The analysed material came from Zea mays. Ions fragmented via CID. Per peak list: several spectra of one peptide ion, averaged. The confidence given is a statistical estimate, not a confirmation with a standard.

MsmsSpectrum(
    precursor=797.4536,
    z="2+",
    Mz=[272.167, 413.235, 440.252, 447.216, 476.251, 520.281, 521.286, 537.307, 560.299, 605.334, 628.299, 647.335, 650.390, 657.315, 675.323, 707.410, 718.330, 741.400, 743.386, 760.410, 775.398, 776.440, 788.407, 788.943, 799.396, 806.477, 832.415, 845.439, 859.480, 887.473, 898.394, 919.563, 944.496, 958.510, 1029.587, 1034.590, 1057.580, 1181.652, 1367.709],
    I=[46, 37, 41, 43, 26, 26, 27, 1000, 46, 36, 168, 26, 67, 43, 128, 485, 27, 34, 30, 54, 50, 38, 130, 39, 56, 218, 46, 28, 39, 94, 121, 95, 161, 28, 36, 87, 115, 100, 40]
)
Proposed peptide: LLGEFDLVGIPPAPR
Match confidence: 99%
Not ruled out: n/a
Mods: none; Calculated mass: 1592.8926 Da; Matched intensity: 81%; Bond coverage: 10 of 14; Order taken from the database: G3-E4, P12-A13, P14-R15
Fragment matches:
- 537.307: y5
- 707.410: y7
- 806.477: y8
- 944.496: b9
- 788.407: b7
- 675.323: b6
- 1057.580: b10
- 1181.652: y11
- 919.563: y9
- 887.473: b8
- 1034.590: y10
- 650.390: y6
- 760.410: a7
- 560.299: b5
- 272.167: y2
- 447.216: int(LGEF)
- 657.315: b6-H2O
- 440.252: y4
- 1367.709: y13
- 859.480: a8
- 413.235: b4
- 1029.587: a10
- 647.335: y12-NH3++
- 520.281: y5-NH3